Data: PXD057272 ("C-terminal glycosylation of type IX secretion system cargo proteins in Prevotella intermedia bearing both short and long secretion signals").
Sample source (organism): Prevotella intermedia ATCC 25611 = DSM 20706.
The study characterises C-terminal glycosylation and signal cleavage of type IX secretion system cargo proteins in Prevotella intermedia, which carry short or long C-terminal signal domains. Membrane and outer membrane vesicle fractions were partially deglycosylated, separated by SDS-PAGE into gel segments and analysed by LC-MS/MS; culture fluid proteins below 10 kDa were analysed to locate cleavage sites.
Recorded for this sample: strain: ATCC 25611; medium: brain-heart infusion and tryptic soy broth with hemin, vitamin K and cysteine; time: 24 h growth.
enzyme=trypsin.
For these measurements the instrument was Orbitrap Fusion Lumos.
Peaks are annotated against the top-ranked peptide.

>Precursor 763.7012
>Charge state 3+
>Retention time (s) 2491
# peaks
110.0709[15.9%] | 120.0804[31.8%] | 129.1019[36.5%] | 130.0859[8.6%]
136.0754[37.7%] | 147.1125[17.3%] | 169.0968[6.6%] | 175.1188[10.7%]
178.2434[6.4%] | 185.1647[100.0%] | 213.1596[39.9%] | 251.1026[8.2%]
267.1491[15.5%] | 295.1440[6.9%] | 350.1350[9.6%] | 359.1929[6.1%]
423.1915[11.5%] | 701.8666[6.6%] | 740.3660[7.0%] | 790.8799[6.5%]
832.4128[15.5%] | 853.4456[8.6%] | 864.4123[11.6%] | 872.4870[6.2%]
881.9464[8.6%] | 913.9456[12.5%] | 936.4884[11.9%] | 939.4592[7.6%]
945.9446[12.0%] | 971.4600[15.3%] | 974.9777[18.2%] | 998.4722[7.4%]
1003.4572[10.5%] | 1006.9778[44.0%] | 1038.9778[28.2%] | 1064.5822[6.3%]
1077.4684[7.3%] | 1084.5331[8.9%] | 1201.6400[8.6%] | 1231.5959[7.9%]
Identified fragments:
mz,ion
147.1125,y1
740.3660,y6
853.4456,y7
790.8799,y13 2+
864.4123,y14 2+
945.9446,y15 2+
1003.4572,y16 2+
1038.9778,y17 2+
213.1596,b2
129.1019,y1-H2O
130.0859,y1-NH3
936.4884,y8-CH4SO
1064.5822,y9-CH4SO
1201.6400,y10-CH4SO
832.4128,y14-CH4SO 2+
913.9456,y15-CH4SO 2+
971.4600,y16-CH4SO 2+
1006.9778,y17-CH4SO 2+
998.4722,b17-H2O 2+
185.1647,a2
350.1350,ADY internal
110.0709,imm H
120.0804,imm F
136.0754,imm Y
Leading candidate: VIADYFDAEHKM[Oxidation]LGYLMEK
Posterior probability: 0.85
Modifications: oxidation on M12; Chemical formula: C104H157N23O31S2; Calculated monoisotopic mass: 2288.0857 Da; Precursor mass error: -1.7 ppm; Backbone bonds with an ion: 8 of 18; Taxon: Prevotella intermedia; Measured neutral mass: 2288.082 Da; Order taken from the database: V1-I2, D7-M12, G14-E18